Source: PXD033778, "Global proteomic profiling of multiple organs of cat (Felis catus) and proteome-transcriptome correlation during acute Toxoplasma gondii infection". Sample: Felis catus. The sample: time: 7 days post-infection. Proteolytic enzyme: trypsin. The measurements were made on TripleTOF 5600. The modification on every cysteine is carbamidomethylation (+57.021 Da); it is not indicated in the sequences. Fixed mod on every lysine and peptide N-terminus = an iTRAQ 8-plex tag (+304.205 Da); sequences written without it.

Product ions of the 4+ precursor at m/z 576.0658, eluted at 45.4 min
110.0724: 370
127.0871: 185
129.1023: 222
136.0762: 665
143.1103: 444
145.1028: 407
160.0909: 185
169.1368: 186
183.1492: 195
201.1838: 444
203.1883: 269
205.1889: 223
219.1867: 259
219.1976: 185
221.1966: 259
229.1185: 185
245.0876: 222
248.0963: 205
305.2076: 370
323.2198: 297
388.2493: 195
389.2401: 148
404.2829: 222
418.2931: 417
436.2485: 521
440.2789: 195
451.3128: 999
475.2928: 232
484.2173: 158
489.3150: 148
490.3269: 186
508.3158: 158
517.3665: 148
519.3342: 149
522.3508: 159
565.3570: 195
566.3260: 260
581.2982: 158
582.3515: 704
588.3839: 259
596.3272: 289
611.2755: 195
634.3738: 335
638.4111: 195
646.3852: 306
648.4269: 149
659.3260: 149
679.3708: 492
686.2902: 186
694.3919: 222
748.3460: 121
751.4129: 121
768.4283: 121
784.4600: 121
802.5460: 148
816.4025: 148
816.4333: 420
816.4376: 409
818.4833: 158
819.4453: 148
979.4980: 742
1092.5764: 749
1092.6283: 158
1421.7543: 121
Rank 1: TICHYIVEAGASLMK (secure)
Mods: only the fixed ones
Calculated monoisotopic mass: 2300.2482 Da
Error: -6.1 ppm
Share of listed intensity explained: 32%
Backbone bonds with an ion: 8 of 14
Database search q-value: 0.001
Protein match: Diacylglycerol kinase (DGKZ, A0ABI7Z345)
Observed mass: 2300.234 Da
Order not shown by the fragments: T1-I2, E8-L13
Peak labels: 110.0724 [H immonium]; 136.0762 [Y immonium]; 451.3128 [y1]; 519.3342 [b2]; 582.3515 [y2]; 596.3272 [b7 2+]; 679.3708 [b3]; 816.4333 [b4]; 979.4980 [b5]; 1092.5764 [b6]